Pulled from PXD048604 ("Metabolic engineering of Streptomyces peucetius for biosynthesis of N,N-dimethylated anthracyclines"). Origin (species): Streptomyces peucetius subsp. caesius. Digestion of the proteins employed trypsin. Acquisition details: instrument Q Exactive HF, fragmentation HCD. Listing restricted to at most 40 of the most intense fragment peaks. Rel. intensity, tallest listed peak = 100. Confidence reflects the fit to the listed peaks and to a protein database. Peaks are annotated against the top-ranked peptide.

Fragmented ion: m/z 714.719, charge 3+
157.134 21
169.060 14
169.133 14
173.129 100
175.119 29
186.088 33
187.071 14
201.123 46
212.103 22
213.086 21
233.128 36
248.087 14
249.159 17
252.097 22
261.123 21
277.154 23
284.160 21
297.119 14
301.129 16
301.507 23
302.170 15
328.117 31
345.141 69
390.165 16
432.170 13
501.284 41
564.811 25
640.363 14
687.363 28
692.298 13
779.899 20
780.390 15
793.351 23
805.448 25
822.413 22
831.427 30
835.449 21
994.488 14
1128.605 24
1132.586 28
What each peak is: y1 = 175.119, y7 = 687.363, y9 = 831.427, y10 = 994.488, b7 = 805.448, b9^2+ = 501.284
Candidate sequences:
1. (cam)-LVVVHEAPVFYGSGAEIAAR | outside chance, 15%
2. LVVVH(cam)EAPVFYGSGAEIAAR | outside chance, 15%